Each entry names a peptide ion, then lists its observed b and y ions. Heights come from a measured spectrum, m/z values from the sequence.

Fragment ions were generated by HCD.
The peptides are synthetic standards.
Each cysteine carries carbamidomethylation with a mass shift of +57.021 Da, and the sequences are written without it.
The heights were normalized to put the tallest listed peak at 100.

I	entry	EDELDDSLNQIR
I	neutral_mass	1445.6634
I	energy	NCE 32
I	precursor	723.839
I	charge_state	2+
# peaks
1. 1202.60 = 8 = y10+
2. 1073.56 = 30 = y9+
3. 960.47 = 100 = y8+
4. 845.45 = 50 = y7+
5. 730.42 = 44 = y6+
6. 643.39 = 19 = y5+
7. 530.30 = 27 = y4+
8. 487.20 = 2 = b4+
9. 416.26 = 9 = y3+
10. 374.12 = 28 = b3+
11. 288.20 = 12 = y2+
12. 245.08 = 24 = b2+
13. 175.12 = 15 = y1+

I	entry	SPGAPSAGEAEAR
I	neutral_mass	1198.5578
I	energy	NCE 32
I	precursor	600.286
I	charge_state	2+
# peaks
1. 1015.48 = 14 = y11+
2. 958.46 = 4 = y10+
3. 887.42 = 100 = y9+
4. 790.37 = 10 = y8+
5. 703.34 = 7 = y7+
6. 632.30 = 8 = y6+
7. 568.27 = 1 = b7+
8. 556.77 = 12 = y12++
9. 479.73 = 3 = y10++
10. 446.24 = 3 = y4+
11. 444.21 = 23 = y9++
12. 313.15 = 32 = b4+
13. 246.16 = 8 = y2+
14. 242.11 = 33 = b3+
15. 185.09 = 8 = b2+
16. 175.12 = 3 = y1+

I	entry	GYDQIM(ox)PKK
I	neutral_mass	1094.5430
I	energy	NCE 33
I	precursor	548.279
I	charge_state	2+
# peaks
1. 875.47 = 100 = y7+
2. 760.44 = 29 = y6+
3. 724.30 = 5 = b6+
4. 632.38 = 46 = y5+
5. 577.26 = 7 = b5+
6. 519.77 = 12 = y8++
7. 519.30 = 45 = y4+
8. 464.18 = 12 = b4+
9. 438.24 = 24 = y7++
10. 380.72 = 8 = y6++
11. 372.26 = 92 = y3+
12. 336.12 = 27 = b3+
13. 275.21 = 12 = y2+
14. 221.09 = 53 = b2+
15. 147.11 = 18 = y1+

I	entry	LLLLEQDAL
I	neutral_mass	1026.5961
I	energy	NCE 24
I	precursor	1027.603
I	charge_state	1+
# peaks
1. 914.52 = 3 = y8+
2. 896.51 = 100 = b8+
3. 825.47 = 78 = b7+
4. 801.44 = 27 = y7+
5. 710.44 = 43 = b6+
6. 688.35 = 28 = y6+
7. 582.39 = 41 = b5+
8. 575.27 = 27 = y5+
9. 453.34 = 18 = b4+
10. 446.22 = 29 = y4+
11. 340.26 = 26 = b3+
12. 227.18 = 7 = b2+